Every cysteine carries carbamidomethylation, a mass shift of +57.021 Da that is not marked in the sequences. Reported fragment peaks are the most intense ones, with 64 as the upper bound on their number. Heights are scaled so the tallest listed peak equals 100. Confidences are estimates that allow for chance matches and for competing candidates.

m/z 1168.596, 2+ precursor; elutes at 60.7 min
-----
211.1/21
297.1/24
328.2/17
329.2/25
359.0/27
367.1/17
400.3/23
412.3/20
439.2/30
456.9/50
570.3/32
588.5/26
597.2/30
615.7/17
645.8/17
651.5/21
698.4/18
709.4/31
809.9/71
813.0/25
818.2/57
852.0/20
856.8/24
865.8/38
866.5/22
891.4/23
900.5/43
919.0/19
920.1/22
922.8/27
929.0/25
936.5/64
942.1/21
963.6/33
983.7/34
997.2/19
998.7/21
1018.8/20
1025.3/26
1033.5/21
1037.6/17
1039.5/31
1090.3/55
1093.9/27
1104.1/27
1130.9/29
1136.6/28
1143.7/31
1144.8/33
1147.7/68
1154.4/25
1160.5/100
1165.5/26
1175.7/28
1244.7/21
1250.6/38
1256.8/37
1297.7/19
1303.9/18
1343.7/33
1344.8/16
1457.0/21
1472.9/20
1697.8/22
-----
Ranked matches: not identified
Neutral mass: 2335.177 Da

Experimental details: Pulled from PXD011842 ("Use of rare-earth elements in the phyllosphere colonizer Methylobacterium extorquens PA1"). Organism: Methylorubrum extorquens PA1. Recorded for this sample: strain: PA1; material: bacterial cells; setting: in planta (Arabidopsis thaliana phyllosphere). Peptides were generated by digestion with trypsin. Fragmentation was carried out by HCD, with Orbitrap Fusion as the instrument. MS2 resolution: low (0.5 m/z tolerance).